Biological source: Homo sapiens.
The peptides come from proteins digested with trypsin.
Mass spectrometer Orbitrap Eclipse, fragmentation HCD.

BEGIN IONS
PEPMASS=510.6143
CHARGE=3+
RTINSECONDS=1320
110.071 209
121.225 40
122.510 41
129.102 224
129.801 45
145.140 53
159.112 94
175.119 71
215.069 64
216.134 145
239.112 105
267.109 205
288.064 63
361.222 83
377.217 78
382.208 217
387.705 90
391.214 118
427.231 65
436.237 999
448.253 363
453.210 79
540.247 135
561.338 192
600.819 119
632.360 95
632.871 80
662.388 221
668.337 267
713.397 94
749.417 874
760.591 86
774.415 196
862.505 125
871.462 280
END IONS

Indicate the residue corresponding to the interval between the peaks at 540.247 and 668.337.
Difference 128.090, in line with lysine (K) (residue mass 128.095).

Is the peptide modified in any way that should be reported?
Negative.

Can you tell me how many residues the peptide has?
14 residues in total.

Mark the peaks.
175.119 y_1 +R, 361.222 y_3 +SV, 448.253 y_4 +S, 561.338 y_5 +I, 662.388 y_6 +T, 749.417 y_7 +S, 862.505 y_8 +I, 632.360 y_12++, 267.109 b_2 +HE, 453.210 b_4 +SV, 540.247 b_5 +S, 668.337 b_6 +K, 391.214 b_7++ +I, 382.208 b_7-H2O++, 239.112 a_2, 216.134 int SK, 110.071 imm. H

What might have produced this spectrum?
HESVSKISTISSVR
Match probability: 0.99

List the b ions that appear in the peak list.
b2, b4, b5, b6 and b7.